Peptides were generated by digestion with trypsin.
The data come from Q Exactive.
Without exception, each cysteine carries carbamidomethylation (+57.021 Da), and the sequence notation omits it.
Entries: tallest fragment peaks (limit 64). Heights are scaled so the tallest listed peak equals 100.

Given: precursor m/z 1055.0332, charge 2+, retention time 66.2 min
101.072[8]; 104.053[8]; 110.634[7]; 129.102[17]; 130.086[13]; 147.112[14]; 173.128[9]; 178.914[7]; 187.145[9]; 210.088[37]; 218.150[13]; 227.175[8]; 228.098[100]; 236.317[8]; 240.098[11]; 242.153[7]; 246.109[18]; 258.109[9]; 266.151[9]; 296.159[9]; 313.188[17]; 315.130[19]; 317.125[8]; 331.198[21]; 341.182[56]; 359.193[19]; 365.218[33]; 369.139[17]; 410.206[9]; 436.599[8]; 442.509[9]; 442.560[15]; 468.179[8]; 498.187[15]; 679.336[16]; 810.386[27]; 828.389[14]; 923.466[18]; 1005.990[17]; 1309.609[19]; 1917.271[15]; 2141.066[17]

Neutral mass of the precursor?
2108.052 Da, which is the difference m/z − 1.00728 multiplied by 2.

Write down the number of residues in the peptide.
Its length is 19 residues.

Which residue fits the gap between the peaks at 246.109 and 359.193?
Gap 113.084: leucine or isoleucine (L/I), residue mass 113.084.

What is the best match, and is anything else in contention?
  GSTILSLQEQEIMNAEFAK | 99%

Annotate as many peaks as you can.
228.10: b3-H2O | 341.18: b4-H2O | 365.22: y3 | 810.39: y7 | 331.20: a4 | 1309.61: y11 | 359.19: b4 | 315.13: int. NAE | 923.47: y8 | 246.11: b3 | 129.10: y1-H2O | 679.34: y6 | 147.11: y1 | 218.15: y2 | 130.09: y1-NH3 | 240.10: int. QE-H2O | 258.11: int. QE | 101.07: imm Q | 227.18: int. IL | 104.05: imm M | 317.13: int. MNA

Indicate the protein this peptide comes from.
C4-dicarboxylate anaerobic carrier (HMPREF9195_01153, A0AA87NS42, Treponema medium), residues 214 to 232.

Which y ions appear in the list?
y1, y2, y3, y6, y7, y8 and y11.